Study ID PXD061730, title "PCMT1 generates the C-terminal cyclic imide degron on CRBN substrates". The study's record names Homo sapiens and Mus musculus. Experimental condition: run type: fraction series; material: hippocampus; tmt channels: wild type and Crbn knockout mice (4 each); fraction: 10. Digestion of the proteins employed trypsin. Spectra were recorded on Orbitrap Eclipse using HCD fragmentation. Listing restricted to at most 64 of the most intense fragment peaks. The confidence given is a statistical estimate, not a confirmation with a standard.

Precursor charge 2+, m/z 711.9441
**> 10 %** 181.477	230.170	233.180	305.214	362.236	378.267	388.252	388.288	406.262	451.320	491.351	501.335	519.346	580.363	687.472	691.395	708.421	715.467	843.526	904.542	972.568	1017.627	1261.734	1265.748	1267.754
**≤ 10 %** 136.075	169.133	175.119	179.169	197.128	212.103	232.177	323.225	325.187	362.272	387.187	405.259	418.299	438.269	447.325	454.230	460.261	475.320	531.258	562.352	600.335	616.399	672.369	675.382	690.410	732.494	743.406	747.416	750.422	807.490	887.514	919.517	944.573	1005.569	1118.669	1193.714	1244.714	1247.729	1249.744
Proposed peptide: [TMTpro]-TLPVQEK[TMTpro]
Reliability: 99%
Modified residues: a TMTpro tag on the N-terminus and a TMTpro tag on K7 | Theoretical neutral mass: 1421.8739 Da | Bond coverage: 6 of 6 | Species: Mus musculus | Measured neutral mass: 1421.874 Da
Interpreted peaks:
451.320 y_1
580.363 y_2
708.421 y_3
807.490 y_4
904.542 y_5
1017.627 y_6
406.262 b_1
519.346 b_2
616.399 b_3
715.467 b_4
843.526 b_5
972.568 b_6
562.352 y_2-H2O
690.410 y_3-H2O
691.395 y_3-NH3
887.514 y_5-NH3
501.335 b_2-H2O
378.267 a_1
491.351 a_2
687.472 a_4
944.573 a_6
169.133 int. PV-CO
197.128 int. PV
325.187 int. PVQ
438.269 int. LPVQ
454.230 int. PVQE
305.214 tag ion